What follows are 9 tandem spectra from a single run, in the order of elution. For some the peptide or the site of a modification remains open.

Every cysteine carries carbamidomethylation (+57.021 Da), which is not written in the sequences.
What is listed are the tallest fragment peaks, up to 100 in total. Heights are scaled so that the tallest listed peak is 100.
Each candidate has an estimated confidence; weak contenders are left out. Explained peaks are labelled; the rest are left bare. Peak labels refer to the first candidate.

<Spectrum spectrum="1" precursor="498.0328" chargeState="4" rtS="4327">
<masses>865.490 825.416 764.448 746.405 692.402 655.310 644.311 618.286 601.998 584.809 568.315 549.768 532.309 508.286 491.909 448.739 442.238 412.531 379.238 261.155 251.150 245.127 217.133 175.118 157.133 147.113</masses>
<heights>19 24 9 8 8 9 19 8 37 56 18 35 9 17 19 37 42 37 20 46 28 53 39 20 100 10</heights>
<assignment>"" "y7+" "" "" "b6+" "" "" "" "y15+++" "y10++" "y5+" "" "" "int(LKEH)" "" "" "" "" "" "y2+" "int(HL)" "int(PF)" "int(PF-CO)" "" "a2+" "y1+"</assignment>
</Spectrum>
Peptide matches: {"ALKEHLKPFVEQGHINK with an M+1 precursor": "probable"}
Molecular formula: C91H146N26O24; Bonds covered: 7 of 16; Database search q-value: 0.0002; Organism: Pseudomonas putida; Measured neutral mass: 1988.102 Da (M+1 peak); Stretches of unproven order: A1-L2, K3-L6, P8-V10, E11-Q12, G13-I15

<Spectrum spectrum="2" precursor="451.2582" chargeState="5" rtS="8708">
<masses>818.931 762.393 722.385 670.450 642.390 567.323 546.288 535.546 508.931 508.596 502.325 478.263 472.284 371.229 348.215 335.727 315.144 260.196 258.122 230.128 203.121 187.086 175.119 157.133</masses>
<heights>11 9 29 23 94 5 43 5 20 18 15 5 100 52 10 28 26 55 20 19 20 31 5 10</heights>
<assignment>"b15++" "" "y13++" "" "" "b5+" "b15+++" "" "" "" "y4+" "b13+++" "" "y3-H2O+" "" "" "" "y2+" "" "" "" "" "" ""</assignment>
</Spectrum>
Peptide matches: {"IPNKNIKPFGGHEFGLIEIK with an M+1 precursor": "probable"}
Molecular formula: C106H167N27O27; Bonds covered: 6 of 19; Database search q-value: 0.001; Organism: Pseudomonas putida; Measured neutral mass: 2251.255 Da (M+1 peak); Stretches of unproven order: I1-N5, I6-K7, P8-E13, F14-G15, I17-E18, I19-K20

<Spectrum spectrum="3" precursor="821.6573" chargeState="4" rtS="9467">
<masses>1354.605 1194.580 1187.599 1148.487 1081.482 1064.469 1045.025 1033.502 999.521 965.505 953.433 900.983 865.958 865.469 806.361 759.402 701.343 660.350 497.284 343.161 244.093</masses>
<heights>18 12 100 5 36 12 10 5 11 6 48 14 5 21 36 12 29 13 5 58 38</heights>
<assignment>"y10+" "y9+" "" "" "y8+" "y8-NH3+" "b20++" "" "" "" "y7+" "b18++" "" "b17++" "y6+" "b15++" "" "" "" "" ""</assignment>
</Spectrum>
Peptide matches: {"GGKPTAQLDSHKAPELVAQCIQFSWQEEK with an M+1 precursor": "probable", "GGKPTAQLDSHKAPELVAQ[Deamidated]CIQFSWQEEK": "outside chance"}
Molecular formula: C144H224N40O46S; Bonds covered: 8 of 28; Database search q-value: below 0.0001; Organism: Pseudomonas putida; Measured neutral mass: 3282.600 Da (M+1 peak); Stretches of unproven order: G1-E15, L16-V17, S24-K29

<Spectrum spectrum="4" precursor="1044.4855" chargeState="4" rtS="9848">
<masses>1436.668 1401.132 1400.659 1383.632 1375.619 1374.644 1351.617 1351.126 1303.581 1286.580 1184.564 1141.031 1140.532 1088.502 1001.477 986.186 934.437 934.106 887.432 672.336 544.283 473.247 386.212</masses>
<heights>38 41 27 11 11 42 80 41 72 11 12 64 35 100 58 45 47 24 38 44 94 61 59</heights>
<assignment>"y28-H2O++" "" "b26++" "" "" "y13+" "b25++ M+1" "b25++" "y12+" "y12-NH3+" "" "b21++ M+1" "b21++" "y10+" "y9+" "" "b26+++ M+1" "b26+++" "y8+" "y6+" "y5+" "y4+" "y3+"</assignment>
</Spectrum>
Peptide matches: {"MKSYEVNFDGLVGPTHNYGGLSYGNVASQSNSQQASNPR with an M+1 precursor": "outside chance", "MKSYEVNFDGLVGPTHN[Deamidated]YGGLSYGNVASQSNSQQASNPR": "outside chance", "MKSYEVN[Deamidated]FDGLVGPTHNYGGLSYGNVASQSNSQQASNPR": "outside chance"}
Measured neutral mass: 4173.913 Da (M+1 peak)

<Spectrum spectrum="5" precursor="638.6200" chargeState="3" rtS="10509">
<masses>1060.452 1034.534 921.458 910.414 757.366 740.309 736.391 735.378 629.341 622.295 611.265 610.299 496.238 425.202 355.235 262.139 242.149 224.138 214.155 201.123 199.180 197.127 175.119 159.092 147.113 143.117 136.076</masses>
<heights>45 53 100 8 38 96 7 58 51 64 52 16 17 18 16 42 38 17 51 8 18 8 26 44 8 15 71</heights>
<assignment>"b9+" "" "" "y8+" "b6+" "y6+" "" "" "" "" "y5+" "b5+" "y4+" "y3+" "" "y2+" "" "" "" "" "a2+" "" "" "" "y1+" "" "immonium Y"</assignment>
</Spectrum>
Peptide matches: {"IIDHMFMDGLEDAYDK with an M+1 precursor": "secure"}
Molecular formula: C84H125N19O28S2; Bonds covered: 10 of 15; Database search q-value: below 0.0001; Organism: Pseudomonas putida; Measured neutral mass: 1912.838 Da (M+1 peak); Stretches of unproven order: I1-M5, M7-D8

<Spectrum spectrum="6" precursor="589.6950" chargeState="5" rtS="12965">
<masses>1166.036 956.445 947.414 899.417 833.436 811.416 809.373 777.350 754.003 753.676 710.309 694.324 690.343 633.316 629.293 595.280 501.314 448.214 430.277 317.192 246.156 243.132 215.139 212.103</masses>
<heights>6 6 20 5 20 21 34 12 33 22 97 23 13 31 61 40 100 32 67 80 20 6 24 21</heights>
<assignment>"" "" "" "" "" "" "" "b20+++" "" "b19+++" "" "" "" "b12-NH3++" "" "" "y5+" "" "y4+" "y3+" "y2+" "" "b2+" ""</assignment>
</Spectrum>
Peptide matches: {"LTYAVGKDPEHAFDHDWFEAIALAAR with an M+1 precursor": "probable"}
Molecular formula: C136H195N35O39; Bonds covered: 7 of 25; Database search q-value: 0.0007; Organism: Pseudomonas putida; Measured neutral mass: 2943.439 Da (M+1 peak); Stretches of unproven order: L1-T2, Y3-E19, A25-R26

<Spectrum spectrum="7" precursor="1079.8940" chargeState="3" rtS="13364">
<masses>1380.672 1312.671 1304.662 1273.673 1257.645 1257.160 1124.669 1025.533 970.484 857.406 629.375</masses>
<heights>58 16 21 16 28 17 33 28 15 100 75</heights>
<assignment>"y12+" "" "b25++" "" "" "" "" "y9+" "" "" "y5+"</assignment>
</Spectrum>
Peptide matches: {"DGTLNLTGLFKLPASEAKPEEPPSDPFPLR with an M+1 precursor": "outside chance", "DGTLN[Deamidated]LTGLFKLPASEAKPEEPPSDPFPLR": "outside chance"}
Measured neutral mass: 3236.660 Da (M+1 peak)

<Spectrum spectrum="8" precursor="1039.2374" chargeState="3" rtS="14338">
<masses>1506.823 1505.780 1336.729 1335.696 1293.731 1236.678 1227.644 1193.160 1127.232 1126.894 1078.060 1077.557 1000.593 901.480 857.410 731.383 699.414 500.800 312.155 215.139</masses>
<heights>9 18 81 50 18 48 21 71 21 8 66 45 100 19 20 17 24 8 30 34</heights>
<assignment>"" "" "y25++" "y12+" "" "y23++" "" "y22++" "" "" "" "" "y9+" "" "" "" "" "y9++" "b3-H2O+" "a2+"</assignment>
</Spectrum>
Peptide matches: {"ELSLSLSPEALDKLIAVGYDPVYGARPLK with an M+1 precursor": "uncertain"}
Measured neutral mass: 3114.690 Da (M+1 peak)

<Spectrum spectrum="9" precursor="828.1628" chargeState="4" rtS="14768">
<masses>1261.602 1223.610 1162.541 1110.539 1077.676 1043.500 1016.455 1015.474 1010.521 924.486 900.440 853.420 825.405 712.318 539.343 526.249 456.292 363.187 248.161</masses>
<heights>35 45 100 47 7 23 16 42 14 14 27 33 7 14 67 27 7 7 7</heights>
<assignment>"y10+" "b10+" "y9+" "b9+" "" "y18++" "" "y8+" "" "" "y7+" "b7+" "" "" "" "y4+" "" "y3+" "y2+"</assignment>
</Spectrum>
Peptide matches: {"KYYANVNWALPISDNQGLVFDFNIYDTK with an M+1 precursor": "probable"}
Molecular formula: C155H222N36O45; Bonds covered: 10 of 27; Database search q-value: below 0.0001; Organism: Pseudomonas putida; Measured neutral mass: 3308.622 Da (M+1 peak); Stretches of unproven order: K1-N7, W8-A9, P11-L18, F22-I24, T27-K28

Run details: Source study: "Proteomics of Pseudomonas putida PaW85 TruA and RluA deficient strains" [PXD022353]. Organism: Pseudomonas putida KT2440. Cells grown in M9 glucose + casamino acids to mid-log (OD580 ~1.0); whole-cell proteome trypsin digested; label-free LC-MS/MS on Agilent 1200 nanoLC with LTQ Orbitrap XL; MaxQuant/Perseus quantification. The digesting enzyme was trypsin. Note that the instrument was LTQ Orbitrap XL.